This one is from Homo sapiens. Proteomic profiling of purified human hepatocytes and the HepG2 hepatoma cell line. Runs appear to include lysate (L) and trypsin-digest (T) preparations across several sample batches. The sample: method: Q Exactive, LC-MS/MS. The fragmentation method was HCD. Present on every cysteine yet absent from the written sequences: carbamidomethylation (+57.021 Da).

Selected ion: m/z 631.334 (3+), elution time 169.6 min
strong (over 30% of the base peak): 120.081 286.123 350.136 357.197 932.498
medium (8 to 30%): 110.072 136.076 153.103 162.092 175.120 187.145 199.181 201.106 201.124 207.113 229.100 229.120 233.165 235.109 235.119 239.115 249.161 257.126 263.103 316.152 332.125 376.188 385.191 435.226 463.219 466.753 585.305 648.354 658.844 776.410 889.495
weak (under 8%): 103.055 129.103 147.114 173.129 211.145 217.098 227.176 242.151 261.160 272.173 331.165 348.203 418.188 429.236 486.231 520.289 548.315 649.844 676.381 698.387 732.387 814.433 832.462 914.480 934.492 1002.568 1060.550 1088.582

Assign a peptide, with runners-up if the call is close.
FSDLLPMGVPHIVTQHT
Reliability: firm

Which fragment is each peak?
imm(H) (110.072); imm(F) (120.081); int(VT-28) (173.129); int(LL-28) (199.181); int(PM-28) (201.106); int(VT) (201.124); a2 (207.113); int(LP) (211.145); b2-18 (217.098); int(LL) (227.176); int(PM) (229.100); int(DL) (229.120); b2 (235.109); int(PH) (235.119); y2-18 (239.115); y2 (257.126); int(PMG) (286.123); int(SDL) (316.152); b3-18 (332.125); int(PHI) (348.203); b3 (350.136); int(PMGV) (385.191); int(SDLL) (429.236); a4 (435.226); b4 (463.219); y8^2+ (466.753); y4 (486.231); y5 (585.305); y12-18^2+ (649.844); y12^2+ (658.844); int(PHIVTQ) (676.381); y6 (698.387); y8-18 (914.480); y8 (932.498); y10 (1088.582)

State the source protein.
Cytochrome P450 2B6 (CYP2B6, P20813), residues 359 to 375.

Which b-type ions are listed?
b2, b3 and b4.

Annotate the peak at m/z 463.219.
The peak at m/z 463.219 belongs to b4, i.e. the first 4 residues (FSDL), charge 1+.